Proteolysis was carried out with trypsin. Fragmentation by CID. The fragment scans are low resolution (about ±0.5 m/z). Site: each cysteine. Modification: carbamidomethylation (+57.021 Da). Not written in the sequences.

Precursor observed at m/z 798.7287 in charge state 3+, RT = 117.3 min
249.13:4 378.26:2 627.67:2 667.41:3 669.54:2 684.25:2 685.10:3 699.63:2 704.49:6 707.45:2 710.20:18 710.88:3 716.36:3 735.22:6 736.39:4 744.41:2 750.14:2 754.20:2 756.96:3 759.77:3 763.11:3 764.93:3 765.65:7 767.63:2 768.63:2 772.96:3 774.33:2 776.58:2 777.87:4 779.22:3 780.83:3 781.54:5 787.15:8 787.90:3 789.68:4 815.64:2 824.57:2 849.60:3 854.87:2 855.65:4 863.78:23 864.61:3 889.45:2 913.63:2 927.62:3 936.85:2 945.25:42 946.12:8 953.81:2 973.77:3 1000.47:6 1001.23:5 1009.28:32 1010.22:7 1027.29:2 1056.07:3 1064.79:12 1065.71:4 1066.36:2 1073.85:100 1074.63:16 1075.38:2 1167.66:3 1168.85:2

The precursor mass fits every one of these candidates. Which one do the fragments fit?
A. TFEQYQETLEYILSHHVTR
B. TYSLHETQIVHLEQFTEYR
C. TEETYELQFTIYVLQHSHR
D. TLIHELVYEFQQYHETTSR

It's A: TFEQYQETLEYILSHHVTR. The b and y ion matches total 14 for A, 5 for B, 3 for C and 1 for D.

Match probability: 99%
Fragment ions:
ion	m/z
b2+	249.13
y17-H2O+++	710.20
y7+	849.60
y14++	863.78
y15++	945.25
y16++	1009.28
y17-H2O++	1064.79
y17++	1073.85